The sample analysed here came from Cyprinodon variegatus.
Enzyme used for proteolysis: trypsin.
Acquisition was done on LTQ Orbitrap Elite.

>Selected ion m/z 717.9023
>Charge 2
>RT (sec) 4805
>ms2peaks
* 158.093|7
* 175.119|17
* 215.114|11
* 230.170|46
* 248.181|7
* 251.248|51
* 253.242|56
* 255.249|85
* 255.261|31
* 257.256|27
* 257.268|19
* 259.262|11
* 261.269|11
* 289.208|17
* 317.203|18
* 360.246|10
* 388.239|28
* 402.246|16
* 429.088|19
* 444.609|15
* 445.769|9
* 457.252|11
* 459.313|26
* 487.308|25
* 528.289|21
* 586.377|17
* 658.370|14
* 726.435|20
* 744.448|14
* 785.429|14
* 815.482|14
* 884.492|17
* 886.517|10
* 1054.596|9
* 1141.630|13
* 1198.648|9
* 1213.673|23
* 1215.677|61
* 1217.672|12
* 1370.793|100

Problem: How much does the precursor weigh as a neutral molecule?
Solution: 1433.790 Da, obtained as 2 × (m/z − 1.00728).

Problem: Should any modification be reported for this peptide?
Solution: Yes, specifically a TMT 6/10/11-plex tag on the N-terminus and oxidation on M9.

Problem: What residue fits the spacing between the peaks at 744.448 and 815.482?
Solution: The spacing comes out at 71.034. That corresponds to alanine (A), residue mass 71.037.

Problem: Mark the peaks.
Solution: 158.09 y1-17, 175.12 y1, 215.11 y2-17, 230.17 whole tag, 289.21 a1, 317.20 b1, 360.25 a2, 388.24 b2, 402.25 y4, 459.31 a3, 487.31 b3, 586.38 b4, 726.44 b6-18, 744.45 b6, 785.43 y9-64, 815.48 b7, 884.49 y10-64, 886.52 b8, 1054.60 y12-64

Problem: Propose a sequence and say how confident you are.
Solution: (+229.16)-SAVVTGAAM(+15.99)GIGR [very high]